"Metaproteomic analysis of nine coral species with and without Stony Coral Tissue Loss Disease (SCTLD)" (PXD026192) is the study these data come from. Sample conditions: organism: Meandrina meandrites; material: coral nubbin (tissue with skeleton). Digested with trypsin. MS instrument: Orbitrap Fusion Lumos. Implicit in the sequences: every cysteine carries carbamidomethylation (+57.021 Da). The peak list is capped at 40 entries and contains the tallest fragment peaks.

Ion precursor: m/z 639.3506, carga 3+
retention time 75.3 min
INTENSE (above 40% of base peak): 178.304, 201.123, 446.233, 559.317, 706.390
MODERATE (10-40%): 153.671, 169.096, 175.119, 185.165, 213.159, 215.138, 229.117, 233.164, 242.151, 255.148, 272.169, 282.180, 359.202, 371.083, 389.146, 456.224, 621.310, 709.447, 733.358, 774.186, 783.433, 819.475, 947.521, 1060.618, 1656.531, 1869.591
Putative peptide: DLCPAISVLQLFLSSPR, 99%
Molecular formula: C86H142N22O25S
Calculated mass: 1915.0237 Da
Bond coverage: 11 of 16
Order not fixed by the main ion series: D1-L2, P4-V8
Peak identities:
175.119: y1+
272.169: y2+
359.202: y3+
446.233: y4+
559.317: y5+
706.390: y6+
819.475: y7+
947.521: y8+
1060.618: y9+
229.117: b2+
389.146: b3+
255.148: y2-NH3+
201.123: a2+
169.096: internal-PA
185.165: internal-VL-CO
213.159: internal-VL
242.151: internal-LQ
282.180: internal-PAI